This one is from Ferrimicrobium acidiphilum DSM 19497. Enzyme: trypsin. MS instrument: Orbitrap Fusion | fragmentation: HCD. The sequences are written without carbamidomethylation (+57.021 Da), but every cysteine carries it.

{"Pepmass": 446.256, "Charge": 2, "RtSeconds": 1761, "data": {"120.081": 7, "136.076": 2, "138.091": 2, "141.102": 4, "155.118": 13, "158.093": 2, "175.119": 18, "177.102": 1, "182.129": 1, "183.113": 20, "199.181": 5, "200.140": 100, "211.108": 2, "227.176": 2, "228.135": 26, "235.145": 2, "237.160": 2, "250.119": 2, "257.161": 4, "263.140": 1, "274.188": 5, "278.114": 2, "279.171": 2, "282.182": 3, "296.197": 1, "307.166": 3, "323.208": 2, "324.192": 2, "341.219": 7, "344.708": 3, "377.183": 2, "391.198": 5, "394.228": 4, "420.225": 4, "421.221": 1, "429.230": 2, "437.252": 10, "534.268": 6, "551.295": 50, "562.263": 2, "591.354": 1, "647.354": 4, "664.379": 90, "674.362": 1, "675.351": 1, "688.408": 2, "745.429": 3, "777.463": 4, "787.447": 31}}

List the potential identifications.
NLLNYVR (almost certain)

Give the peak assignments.
136.076: Y immonium; 158.093: y1-NH3; 175.119: y1; 199.181: internal LL-CO; 200.140: a2; 211.108: b2-NH3; 227.176: internal LL; 228.135: b2; 235.145: internal YV-CO; 250.119: internal NY-CO; 257.161: y2-NH3; 263.140: internal YV; 274.188: y2; 278.114: internal NY; 323.208: b3-H2O; 324.192: b3-NH3; 341.219: b3; 377.183: internal NYV; 391.198: internal LNY; 420.225: y3-NH3; 437.252: y3; 534.268: y4-NH3; 551.295: y4; 647.354: y5-NH3; 664.379: y5; 777.463: y6

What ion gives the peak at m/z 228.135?
The peak at m/z 228.135 belongs to b2, i.e. the first 2 residues (NL), charge 1+.

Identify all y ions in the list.
y1, y2, y3, y4, y5 and y6.

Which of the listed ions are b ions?
b2 and b3.

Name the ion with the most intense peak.
m/z 200.140 is assigned as a2, that is, the first 2 residues (NL), charge 1+, minus CO.